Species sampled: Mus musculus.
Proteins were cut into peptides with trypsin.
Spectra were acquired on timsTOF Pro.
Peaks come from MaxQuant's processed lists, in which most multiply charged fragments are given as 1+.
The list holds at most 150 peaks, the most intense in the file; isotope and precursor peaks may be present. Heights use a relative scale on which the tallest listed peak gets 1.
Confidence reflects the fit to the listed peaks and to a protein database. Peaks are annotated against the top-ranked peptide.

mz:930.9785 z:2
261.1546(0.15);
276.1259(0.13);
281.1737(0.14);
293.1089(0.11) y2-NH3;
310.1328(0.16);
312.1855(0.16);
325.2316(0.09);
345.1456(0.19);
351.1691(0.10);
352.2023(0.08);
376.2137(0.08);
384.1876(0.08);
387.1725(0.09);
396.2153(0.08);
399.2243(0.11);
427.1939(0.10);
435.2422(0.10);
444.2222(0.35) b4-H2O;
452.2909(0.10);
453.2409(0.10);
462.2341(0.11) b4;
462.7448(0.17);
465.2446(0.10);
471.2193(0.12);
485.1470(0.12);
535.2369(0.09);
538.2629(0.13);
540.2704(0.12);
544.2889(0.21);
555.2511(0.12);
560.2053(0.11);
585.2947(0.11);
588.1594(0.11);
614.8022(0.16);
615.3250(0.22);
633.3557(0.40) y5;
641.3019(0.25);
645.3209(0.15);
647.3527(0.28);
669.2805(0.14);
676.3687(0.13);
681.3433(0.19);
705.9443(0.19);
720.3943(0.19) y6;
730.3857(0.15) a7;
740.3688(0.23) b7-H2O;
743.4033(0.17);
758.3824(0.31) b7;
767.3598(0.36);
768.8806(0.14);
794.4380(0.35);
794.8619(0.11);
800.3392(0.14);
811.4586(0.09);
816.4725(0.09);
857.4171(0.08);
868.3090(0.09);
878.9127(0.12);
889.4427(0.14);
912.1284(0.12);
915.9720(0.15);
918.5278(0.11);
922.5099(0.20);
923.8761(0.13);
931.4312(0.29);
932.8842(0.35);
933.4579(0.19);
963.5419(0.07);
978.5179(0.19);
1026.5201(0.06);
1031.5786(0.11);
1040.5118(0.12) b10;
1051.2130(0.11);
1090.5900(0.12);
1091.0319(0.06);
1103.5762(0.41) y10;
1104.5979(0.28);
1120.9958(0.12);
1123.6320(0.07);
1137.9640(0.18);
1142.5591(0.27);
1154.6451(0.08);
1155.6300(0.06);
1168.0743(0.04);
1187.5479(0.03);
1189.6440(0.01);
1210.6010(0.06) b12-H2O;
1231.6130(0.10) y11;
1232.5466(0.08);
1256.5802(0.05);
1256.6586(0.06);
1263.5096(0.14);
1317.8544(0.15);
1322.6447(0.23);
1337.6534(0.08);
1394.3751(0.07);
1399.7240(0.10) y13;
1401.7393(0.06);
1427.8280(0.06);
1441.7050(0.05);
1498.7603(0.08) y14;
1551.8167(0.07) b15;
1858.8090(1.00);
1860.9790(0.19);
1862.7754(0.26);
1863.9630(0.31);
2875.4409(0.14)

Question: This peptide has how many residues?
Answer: 17 residues.

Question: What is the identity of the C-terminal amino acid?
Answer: It is tyrosine (Y).

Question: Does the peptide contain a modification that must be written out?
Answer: None.

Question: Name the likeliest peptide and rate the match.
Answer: FQSVPAQPGQTSPLLQY
Match confidence: almost certain, 99%
Lower-ranked matches: none

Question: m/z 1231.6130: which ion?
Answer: That peak, m/z 1231.6130, is y11: the last 11 residues (QPGQTSPLLQY), charge 1+.

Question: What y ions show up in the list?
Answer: y5, y6, y10, y11, y13 and y14.

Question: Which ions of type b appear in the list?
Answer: b4, b7, b10 and b15.